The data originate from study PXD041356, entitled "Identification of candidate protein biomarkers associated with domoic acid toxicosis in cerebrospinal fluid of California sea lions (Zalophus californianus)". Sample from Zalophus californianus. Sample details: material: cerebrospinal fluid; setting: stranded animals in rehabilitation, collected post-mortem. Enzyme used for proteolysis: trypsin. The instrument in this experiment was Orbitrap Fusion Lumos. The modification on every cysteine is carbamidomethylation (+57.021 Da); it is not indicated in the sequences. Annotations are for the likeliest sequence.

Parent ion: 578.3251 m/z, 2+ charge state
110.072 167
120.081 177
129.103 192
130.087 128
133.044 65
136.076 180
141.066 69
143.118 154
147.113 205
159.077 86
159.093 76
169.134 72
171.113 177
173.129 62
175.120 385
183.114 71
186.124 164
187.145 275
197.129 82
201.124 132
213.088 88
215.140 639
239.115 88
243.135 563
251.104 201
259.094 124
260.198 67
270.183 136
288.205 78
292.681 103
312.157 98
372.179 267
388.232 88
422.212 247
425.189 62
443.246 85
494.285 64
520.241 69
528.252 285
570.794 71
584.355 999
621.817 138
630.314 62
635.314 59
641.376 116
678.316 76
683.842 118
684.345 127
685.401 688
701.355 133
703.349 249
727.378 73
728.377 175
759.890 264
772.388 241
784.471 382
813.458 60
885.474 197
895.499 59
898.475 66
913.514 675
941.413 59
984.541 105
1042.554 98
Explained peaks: y1 +R at 175.120, y4 +AAA at 388.232, y6 +PV at 584.355, y6++ at 292.681, y7 +T at 685.401, y8 +V at 784.471, y9 +E at 913.514, y10 +E at 1042.554, b2 +LE at 243.135, b3 +E at 372.179, y9-H2O at 895.499, a2 at 215.140, internal-PV-CO at 169.134, internal-VT-CO at 173.129, internal-VT-H2O at 183.114, internal-PV at 197.129, internal-VT at 201.124, internal-EE at 259.094
Suggested sequence: LEEVTPVAAAR
Confidence: 99%
Molecular formula: C50H86N14O17; Theoretical neutral mass: 1154.6295 Da; Protein's organism: Zalophus californianus; Stretches of unproven order: P6-V7
Probably mixed in: AVVLAANHFGR/2 at m/z 577.83, with b2 at 171.113, b3 at 270.183, y5 at 630.314, y6 at 701.355, y7 at 772.388, y8 at 885.474, y9 at 984.541